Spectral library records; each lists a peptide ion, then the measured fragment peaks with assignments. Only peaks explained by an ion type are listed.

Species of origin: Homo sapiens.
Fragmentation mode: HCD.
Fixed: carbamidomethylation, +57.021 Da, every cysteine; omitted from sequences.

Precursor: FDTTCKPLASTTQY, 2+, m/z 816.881
1323.621; 226 <b12+>
1305.607; 266 <b12-H2O+>
1269.611; 156 <y11+>
1222.567; 186 <b11+>
1204.558; 179 <b11-H2O+>
1121.527; 273 <b10+>
1034.495; 562 <b9+>
1008.534; 161 <y9+>
963.459; 262 <b8+>
880.439; 187 <y8+>
753.323; 150 <b6+>
653.311; 275 <b12-H2O++>
447.187; 224 <b4-H2O+>
411.188; 151 <y3+>
394.159; 227 <y3-NH3+>
364.149; 246 <b3+>
310.139; 490 <y2+>
293.113; 870 <y2-NH3+>
292.128; 1000 <y2-H2O+>
289.132; 294 <internal CK>
282.180; 172 <internal PLA>
263.102; 648 <b2+>
235.107; 249 <a2+>
230.113; 769 <internal TQ>
203.102; 167 <internal TT>
185.092; 287 <internal TT-H2O>
182.081; 220 <y1+>
136.075; 297 <imm. Y>
120.081; 711 <imm. F>
Probability: 99%

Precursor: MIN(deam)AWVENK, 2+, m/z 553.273
974.496; 63 <y8+>
861.413; 521 <y7+>
844.386; 54 <y7-NH3+>
746.384; 70 <y6+>
675.349; 128 <y5+>
489.269; 121 <y4+>
472.221; 85 <internal N(deam)AWV>
415.200; 28 <internal WVE>
390.200; 134 <y3+>
373.150; 144 <internal N(deam)AW>
372.190; 122 <y3-H2O+>
343.165; 14 <internal VEN>
286.155; 29 <internal WV>
261.157; 168 <y2+>
258.161; 32 <internal WV-CO>
245.133; 98 <b2+>
244.130; 26 <y2-NH3+>
229.119; 32 <internal IN(deam)>
217.138; 1000 <a2+>
159.093; 137 <imm. W>
147.114; 34 <y1+>
129.103; 83 <y1-H2O+>
Probability: 99%

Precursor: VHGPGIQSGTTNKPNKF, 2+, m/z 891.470
1545.800; 336 <y15+>
1277.654; 322 <b13+>
1221.619; 109 <y11+>
1204.597; 108 <y11-NH3+>
1149.568; 74 <b12+>
1093.558; 167 <y10+>
1006.523; 79 <y9+>
883.457; 166 <precursor-NH3++ M+1>
882.962; 138 <precursor-NH3++>
841.931; 275 <y16++>
833.422; 83 <b9+>
808.924; 188 <b16++>
773.403; 401 <y15++>
764.892; 82 <y15-NH3++>
744.889; 138 <b15++>
689.372; 117 <b7+>
633.373; 76 <y5+>
561.315; 232 <b6+>
533.320; 88 <a6+>
505.276; 380 <y4+>
488.251; 81 <y4-NH3+>
340.197; 237 <internal NKP>
294.155; 483 <b3+>
237.134; 1000 <b2+>
212.103; 179 <internal PN>
209.140; 164 <a2+>
Probability: 99%